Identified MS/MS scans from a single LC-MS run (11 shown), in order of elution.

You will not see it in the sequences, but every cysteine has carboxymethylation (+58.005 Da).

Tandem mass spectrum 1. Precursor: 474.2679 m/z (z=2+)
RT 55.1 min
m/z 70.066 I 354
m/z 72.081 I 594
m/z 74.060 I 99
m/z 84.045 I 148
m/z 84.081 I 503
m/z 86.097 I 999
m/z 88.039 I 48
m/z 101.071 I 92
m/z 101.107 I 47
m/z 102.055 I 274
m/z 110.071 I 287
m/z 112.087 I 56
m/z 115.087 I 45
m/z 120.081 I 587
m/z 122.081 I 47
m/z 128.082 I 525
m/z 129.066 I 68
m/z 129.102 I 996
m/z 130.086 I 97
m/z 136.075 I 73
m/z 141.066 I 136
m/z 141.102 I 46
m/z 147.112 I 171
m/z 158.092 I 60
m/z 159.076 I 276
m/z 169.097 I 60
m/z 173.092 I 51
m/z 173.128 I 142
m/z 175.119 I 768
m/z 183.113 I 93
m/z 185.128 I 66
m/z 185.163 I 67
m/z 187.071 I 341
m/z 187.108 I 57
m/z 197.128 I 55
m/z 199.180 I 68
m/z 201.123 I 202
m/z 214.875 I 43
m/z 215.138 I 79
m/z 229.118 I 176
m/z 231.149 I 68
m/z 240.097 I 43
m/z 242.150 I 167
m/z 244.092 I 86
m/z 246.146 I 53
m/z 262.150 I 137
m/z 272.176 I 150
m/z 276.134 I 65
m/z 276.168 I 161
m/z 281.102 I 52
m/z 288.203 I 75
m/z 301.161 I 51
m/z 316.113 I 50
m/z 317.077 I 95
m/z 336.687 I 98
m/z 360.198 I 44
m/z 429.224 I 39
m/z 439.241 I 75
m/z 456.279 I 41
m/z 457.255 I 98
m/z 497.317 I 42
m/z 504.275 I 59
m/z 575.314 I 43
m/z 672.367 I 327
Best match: KFPAVETR [high]
Mods: none | Precursor error: -2.5 ppm | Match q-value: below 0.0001
Explained peaks: 70.07 = P immonium; 72.08 = V immonium; 74.06 = T immonium; 84.05 = E-H2O immonium; 84.08 = K-NH3 immonium; 101.11 = a1; 102.06 = E immonium; 112.09 = R-NH3 immonium; 120.08 = F immonium; 158.09 = y1-NH3; 175.12 = y1; 276.17 = b2; 336.69 = b6++; 504.28 = y4; 575.31 = y5; 672.37 = b6

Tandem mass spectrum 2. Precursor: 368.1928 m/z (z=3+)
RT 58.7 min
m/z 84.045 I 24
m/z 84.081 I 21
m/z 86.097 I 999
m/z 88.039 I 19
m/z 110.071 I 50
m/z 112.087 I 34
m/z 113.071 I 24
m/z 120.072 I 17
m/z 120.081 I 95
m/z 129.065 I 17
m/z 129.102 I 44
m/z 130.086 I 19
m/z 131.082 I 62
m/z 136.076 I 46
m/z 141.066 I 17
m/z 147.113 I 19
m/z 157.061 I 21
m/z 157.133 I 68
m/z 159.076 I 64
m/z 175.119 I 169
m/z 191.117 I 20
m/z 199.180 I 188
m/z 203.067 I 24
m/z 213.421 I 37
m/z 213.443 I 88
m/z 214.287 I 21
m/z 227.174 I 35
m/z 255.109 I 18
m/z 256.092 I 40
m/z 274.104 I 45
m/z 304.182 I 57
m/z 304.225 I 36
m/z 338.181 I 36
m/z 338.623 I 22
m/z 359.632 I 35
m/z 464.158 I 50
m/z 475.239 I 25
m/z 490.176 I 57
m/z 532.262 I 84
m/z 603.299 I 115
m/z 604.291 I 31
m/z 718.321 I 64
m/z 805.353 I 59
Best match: LLASDAGHYR [high]
Mods: none | Precursor error: -0.1 ppm | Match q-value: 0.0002
Explained peaks: 86.10 = L/I immonium; 88.04 = D immonium; 110.07 = H immonium; 112.09 = R-NH3 immonium; 129.07 = internal AG; 131.08 = internal AS-CO; 136.08 = Y immonium; 141.07 = internal AS-H2O; 159.08 = internal AS; 175.12 = y1; 199.18 = a2; 203.07 = internal SD; 227.17 = b2; 256.09 = internal ASD-H2O; 274.10 = internal ASD; 338.18 = y2; 475.24 = y3; 532.26 = y4; 603.30 = y5; 718.32 = y6; 805.35 = y7

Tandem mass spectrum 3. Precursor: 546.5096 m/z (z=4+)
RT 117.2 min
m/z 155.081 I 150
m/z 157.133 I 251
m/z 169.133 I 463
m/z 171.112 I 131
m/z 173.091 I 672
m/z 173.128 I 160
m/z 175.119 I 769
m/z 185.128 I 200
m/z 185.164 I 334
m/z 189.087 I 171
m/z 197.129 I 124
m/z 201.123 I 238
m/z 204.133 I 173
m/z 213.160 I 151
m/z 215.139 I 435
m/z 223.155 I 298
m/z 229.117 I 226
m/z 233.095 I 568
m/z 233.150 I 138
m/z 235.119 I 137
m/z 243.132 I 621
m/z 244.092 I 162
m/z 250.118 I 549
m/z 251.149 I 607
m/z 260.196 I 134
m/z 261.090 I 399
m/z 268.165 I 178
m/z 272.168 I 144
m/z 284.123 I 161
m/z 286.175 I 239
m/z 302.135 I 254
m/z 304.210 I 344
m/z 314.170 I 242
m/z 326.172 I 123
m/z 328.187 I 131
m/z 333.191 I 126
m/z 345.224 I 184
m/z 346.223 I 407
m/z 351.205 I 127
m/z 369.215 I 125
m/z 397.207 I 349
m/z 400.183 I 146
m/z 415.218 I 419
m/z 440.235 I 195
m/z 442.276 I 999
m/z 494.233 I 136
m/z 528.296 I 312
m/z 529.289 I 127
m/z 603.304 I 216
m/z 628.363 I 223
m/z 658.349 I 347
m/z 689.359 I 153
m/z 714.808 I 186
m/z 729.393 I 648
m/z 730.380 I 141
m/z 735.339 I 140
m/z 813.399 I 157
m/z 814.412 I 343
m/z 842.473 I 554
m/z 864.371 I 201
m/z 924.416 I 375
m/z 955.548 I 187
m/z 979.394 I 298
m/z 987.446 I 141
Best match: SEKPHDGDRDGSFPSEPGLR [fairly high]
Mods: none | Precursor error: +2.5 ppm | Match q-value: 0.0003
Explained peaks: 173.09 = b3++; 175.12 = y1; 189.09 = a2; 345.22 = y3; 442.28 = y4; 658.35 = y6; 714.81 = b13++

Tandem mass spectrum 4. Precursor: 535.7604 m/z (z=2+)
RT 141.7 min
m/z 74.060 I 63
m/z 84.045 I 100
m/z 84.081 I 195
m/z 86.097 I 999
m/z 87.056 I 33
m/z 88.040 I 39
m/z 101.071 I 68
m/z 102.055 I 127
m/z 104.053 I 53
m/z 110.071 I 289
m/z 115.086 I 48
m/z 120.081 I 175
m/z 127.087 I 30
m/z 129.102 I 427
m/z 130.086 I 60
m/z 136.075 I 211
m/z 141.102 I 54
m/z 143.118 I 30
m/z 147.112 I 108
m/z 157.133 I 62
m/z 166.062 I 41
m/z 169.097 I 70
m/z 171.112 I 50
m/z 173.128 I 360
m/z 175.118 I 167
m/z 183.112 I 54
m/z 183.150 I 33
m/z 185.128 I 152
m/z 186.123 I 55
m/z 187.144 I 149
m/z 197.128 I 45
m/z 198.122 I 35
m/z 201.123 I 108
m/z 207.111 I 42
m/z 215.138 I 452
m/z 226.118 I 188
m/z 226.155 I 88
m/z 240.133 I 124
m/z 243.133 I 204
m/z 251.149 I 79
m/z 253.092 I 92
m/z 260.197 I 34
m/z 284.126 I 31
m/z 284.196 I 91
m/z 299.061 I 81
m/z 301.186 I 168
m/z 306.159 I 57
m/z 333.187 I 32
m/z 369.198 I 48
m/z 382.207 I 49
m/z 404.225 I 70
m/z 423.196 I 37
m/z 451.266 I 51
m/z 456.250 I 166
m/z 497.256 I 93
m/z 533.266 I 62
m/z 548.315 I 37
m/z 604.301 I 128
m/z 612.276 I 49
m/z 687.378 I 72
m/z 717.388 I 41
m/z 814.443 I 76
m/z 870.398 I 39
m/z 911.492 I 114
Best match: SIYDYQPGK [fairly high]
Mods: none | Precursor error: -1.7 ppm | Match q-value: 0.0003
Explained peaks: 84.05 = Q-NH3 immonium; 84.08 = K-NH3 immonium; 86.10 = L/I immonium; 88.04 = D immonium; 101.07 = Q immonium; 129.10 = y1-H2O; 130.09 = y1-NH3; 136.08 = Y immonium; 147.11 = y1; 173.13 = a2; 183.11 = b2-H2O; 186.12 = y2-H2O; 201.12 = b2; 301.19 = y3; 870.40 = y7
Probably co-isolated: LEPKPQPPLAEAASR (3+), giving 175.12 = y1; 243.13 = b2; 333.19 = y3; 404.23 = y4; 533.27 = y5; 604.30 = y6; 717.39 = y7; 814.44 = y8; 911.49 = y9

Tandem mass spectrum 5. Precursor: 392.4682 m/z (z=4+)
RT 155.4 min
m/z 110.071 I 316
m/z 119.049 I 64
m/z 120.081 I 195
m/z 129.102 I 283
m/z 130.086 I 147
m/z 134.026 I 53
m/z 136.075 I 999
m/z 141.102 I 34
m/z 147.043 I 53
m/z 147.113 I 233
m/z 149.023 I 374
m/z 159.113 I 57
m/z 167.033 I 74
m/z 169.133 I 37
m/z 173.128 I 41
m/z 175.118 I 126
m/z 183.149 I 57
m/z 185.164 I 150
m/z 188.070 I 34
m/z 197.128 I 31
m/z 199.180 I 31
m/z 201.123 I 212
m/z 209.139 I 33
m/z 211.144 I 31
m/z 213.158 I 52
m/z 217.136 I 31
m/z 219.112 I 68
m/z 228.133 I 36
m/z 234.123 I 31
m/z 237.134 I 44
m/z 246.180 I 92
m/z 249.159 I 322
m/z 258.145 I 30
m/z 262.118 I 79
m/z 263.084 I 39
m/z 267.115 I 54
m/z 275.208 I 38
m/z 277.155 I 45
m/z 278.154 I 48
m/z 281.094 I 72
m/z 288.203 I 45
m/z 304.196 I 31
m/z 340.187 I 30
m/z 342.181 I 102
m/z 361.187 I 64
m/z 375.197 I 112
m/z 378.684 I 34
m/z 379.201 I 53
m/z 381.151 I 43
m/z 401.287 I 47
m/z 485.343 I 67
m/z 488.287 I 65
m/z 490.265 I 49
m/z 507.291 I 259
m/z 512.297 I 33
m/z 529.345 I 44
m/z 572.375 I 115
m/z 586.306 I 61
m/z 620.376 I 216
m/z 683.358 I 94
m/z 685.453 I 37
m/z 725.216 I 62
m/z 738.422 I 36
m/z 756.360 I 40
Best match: HNELVHVHAELLR [fairly high]
Mods: none | Precursor error: +0.7 ppm | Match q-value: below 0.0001
Explained peaks: 110.07 = H immonium; 175.12 = y1; 288.20 = y2; 381.15 = b3; 401.29 = y3; 738.42 = y6

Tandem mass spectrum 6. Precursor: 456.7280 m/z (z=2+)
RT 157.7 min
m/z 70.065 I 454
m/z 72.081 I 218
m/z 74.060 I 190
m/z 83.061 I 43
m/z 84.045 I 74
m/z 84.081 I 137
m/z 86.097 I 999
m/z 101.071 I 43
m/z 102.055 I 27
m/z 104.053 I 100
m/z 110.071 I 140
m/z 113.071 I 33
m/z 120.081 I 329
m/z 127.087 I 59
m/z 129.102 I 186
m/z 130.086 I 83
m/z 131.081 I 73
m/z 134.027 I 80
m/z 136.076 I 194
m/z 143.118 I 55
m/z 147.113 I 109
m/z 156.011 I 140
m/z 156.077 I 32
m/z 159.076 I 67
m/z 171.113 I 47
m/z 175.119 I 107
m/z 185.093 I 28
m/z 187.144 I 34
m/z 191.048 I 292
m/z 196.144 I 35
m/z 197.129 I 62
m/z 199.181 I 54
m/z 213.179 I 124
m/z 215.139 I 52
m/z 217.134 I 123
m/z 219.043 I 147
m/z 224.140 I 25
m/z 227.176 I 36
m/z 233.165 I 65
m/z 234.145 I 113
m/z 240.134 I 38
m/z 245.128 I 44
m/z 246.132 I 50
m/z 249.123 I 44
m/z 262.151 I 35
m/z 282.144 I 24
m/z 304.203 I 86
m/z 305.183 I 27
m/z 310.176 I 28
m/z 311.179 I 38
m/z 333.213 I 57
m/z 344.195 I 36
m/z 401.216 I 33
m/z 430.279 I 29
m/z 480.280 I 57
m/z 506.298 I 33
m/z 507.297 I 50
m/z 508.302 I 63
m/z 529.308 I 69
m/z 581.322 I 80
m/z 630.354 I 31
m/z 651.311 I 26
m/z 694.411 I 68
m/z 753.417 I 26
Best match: GCLTFVSK [high]
Mods: only the fixed ones | Precursor error: -0.9 ppm | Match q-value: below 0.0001
Explained peaks: 72.08 = V immonium; 74.06 = T immonium; 84.08 = K-NH3 immonium; 86.10 = L/I immonium; 120.08 = F immonium; 129.10 = y1-H2O; 130.09 = y1-NH3; 147.11 = y1; 187.14 = internal LT-CO; 191.05 = a2; 197.13 = internal LT-H2O; 215.14 = internal LT; 219.04 = b2; 234.15 = y2; 249.12 = internal TF; 333.21 = y3; 480.28 = y4; 581.32 = y5; 694.41 = y6

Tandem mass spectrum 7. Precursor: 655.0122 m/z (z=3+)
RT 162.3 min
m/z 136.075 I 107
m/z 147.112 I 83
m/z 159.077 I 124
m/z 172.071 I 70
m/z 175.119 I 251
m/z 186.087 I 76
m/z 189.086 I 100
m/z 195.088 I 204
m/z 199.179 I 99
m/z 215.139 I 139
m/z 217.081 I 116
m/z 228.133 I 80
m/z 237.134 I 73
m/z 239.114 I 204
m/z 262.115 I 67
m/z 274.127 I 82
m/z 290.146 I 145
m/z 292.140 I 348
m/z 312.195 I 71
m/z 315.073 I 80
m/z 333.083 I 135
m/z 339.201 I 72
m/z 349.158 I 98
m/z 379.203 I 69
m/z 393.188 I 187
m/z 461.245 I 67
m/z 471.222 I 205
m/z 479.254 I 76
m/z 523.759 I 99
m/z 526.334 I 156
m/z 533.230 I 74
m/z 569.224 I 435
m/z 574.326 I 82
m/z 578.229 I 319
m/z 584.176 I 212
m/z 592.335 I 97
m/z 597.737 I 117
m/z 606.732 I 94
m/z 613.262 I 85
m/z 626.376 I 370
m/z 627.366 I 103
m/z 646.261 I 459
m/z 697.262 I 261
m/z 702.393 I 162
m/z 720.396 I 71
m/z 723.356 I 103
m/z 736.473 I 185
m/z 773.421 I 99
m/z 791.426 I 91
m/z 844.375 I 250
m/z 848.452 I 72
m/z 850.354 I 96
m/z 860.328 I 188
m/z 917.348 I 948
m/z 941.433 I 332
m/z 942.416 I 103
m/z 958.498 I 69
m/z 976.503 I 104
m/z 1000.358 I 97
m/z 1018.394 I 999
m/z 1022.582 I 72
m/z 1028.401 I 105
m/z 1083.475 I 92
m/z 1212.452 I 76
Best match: KVQVAPLQASPPVDQDDR [fairly high]
Mods: none | Precursor error: -1.2 ppm | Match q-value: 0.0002
Explained peaks: 175.12 = y1; 290.15 = y2; 312.20 = b6++; 339.20 = b3-NH3; 471.22 = y8++; 526.33 = b5; 533.23 = y4; 736.47 = b7; 844.38 = y7; 941.43 = y8

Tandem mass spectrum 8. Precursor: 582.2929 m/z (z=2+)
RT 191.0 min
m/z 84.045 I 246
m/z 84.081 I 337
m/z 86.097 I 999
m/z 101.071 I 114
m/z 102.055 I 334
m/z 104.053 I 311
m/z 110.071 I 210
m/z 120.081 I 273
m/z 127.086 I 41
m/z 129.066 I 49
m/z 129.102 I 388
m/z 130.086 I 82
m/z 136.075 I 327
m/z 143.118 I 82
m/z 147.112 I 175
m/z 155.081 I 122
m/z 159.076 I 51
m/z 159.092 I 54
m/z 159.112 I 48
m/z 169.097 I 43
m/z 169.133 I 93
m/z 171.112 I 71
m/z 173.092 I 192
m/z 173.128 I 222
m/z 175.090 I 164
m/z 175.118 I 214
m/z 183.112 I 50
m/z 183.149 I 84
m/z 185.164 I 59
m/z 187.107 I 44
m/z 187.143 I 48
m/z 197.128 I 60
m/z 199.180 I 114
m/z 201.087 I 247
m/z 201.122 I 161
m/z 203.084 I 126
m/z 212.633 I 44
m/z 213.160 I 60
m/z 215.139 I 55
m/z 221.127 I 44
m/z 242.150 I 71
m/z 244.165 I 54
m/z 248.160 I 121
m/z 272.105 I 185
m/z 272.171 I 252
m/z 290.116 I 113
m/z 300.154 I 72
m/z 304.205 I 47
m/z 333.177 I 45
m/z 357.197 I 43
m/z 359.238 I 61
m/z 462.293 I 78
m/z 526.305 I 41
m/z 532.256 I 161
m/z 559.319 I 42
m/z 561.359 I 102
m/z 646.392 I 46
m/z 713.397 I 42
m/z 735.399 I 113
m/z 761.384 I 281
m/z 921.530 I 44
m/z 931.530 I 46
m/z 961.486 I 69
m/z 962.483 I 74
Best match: MASIPSMIGEK [high]
Mods: none | Precursor error: -1.2 ppm | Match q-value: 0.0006
Explained peaks: 84.05 = E-H2O immonium; 84.08 = K-NH3 immonium; 86.10 = L/I immonium; 102.06 = E immonium; 104.05 = M immonium; 129.10 = y1-H2O; 130.09 = y1-NH3; 147.11 = y1; 175.09 = a2; 203.08 = b2; 272.11 = b3-H2O; 290.12 = b3; 300.15 = internal IGE; 333.18 = y3; 761.38 = y7

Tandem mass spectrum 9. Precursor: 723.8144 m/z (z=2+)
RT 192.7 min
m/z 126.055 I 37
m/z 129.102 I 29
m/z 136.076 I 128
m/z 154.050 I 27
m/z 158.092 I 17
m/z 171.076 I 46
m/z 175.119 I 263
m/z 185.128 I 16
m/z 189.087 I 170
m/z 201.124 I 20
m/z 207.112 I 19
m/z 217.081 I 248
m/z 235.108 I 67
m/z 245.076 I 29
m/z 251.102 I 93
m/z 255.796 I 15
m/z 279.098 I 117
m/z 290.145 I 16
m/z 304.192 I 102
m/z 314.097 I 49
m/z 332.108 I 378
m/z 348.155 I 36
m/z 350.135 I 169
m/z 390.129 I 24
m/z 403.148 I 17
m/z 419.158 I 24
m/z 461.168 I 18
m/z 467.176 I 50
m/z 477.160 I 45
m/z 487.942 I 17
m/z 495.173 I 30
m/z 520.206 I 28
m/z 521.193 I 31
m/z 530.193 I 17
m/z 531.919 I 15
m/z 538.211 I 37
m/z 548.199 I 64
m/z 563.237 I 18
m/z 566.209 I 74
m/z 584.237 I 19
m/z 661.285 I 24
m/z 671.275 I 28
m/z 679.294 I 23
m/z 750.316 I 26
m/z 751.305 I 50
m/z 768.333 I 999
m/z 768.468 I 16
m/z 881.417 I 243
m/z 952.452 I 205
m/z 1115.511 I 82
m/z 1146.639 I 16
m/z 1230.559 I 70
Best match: SEDYALPSYMDR [high]
Mods: none | Precursor error: +0.7 ppm | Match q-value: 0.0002
Explained peaks: 136.08 = Y immonium; 158.09 = y1-NH3; 175.12 = y1; 185.13 = internal AL; 189.09 = a2; 207.11 = internal YA-CO; 217.08 = b2; 235.11 = internal YA; 245.08 = internal ED; 251.10 = internal SY; 279.10 = internal DY; 290.15 = y2; 314.10 = b3-H2O; 332.11 = b3; 348.16 = internal PSY; 350.14 = internal DYA; 467.18 = a4; 477.16 = b4-H2O; 495.17 = b4; 538.21 = a5; 548.20 = b5-H2O; 566.21 = b5; 661.29 = b6-H2O; 671.28 = y5; 679.29 = b6; 750.32 = y6-H2O; 751.31 = y6-NH3; 768.33 = y6; 881.42 = y7; 952.45 = y8; 1115.51 = y9

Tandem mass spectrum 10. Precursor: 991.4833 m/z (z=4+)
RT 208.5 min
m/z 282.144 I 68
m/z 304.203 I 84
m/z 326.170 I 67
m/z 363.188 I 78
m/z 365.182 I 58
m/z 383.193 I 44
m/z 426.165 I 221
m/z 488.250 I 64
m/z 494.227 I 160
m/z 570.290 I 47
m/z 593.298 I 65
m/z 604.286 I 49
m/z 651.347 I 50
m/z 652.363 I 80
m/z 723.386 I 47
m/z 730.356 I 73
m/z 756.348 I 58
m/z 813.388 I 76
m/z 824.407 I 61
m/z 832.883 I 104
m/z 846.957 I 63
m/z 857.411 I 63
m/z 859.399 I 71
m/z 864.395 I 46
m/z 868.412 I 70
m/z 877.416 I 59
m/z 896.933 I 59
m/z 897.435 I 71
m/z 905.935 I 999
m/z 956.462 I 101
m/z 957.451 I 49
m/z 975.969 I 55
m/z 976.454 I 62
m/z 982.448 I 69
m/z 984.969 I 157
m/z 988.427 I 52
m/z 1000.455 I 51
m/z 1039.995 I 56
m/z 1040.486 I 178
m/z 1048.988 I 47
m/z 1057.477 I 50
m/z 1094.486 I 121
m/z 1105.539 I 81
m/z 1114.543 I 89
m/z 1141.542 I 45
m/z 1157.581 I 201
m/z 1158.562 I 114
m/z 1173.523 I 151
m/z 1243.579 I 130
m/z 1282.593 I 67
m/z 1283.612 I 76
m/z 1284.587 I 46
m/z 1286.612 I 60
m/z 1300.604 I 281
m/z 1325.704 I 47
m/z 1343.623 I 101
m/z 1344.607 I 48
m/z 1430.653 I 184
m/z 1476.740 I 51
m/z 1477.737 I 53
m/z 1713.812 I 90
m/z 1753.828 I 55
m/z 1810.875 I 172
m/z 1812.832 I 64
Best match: DKPFPLDTAEEGPPSTAIQGTPPSVSGLGQEEHVMTDK [high]
Mods: none | Precursor error: +3.8 ppm | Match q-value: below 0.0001
Explained peaks: 282.14 = internal PPS; 326.17 = internal PLD; 363.19 = y3; 383.19 = internal PPST; 488.25 = b4; 494.23 = y4; 570.29 = internal PFPLD; 593.30 = y5; 604.29 = y17+++; 730.36 = y6; 832.88 = b16-H2O++; 857.41 = y16++; 859.40 = y7; 868.41 = b17-H2O++; 877.42 = b17++; 896.93 = y17-H2O++; 897.44 = b8-NH3; 905.94 = y17++; 956.46 = y18++; 975.97 = y19-H2O++; 976.45 = y19-NH3++; 984.97 = y19++; 988.43 = y8; 1040.00 = y20-H2O++; 1040.49 = y20-NH3++; 1048.99 = y20++; 1105.54 = y21++; 1114.54 = b10; 1173.52 = y10; 1243.58 = b11; 1282.59 = b12-H2O; 1283.61 = y25++; 1286.61 = y11; 1300.60 = b12; 1343.62 = y12; 1430.65 = y13; 1713.81 = y16; 1753.83 = b17; 1810.88 = y17

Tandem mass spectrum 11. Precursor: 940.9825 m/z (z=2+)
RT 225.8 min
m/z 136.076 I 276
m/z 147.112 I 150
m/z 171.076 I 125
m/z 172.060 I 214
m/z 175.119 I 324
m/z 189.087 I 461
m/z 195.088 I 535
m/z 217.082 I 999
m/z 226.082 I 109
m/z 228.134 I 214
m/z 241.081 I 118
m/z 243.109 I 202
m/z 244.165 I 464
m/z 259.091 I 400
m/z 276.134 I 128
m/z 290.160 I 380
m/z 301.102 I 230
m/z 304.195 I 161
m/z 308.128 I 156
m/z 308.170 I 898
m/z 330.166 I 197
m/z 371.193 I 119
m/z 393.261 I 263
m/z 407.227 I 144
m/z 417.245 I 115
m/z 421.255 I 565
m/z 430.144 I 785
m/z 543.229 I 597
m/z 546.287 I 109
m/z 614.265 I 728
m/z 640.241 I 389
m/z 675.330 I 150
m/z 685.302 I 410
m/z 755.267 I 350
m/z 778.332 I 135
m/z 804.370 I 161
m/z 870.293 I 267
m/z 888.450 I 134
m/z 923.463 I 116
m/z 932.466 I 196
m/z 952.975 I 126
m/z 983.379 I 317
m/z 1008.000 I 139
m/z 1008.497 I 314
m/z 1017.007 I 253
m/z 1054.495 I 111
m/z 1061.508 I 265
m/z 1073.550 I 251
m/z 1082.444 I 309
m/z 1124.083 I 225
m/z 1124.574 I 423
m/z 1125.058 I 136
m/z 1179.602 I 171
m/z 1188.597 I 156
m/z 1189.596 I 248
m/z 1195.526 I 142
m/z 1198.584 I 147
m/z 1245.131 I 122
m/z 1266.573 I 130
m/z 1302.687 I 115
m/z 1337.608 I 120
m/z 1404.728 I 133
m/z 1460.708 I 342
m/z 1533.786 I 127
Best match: HGLIPEEFFQYLYPK [high]
Mods: none | Precursor error: -0.2 ppm | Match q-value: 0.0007
Explained peaks: 136.08 = Y immonium; 147.11 = y1; 195.09 = b2; 244.17 = y2; 290.16 = b3-H2O; 308.17 = b3; 393.26 = a4; 407.23 = y3; 421.26 = b4; 923.46 = b8; 932.47 = prec-NH3++; 1198.58 = b10; 1460.71 = y11

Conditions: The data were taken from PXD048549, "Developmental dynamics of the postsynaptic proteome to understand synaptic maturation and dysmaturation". Organisms in this study: Callithrix jacchus and Mus musculus. Sample conditions: health: normal; time: adult; extract: postsynaptic density fraction. Digestion enzyme: trypsin. Instrument: Q Exactive HF-X; fragmentation: HCD.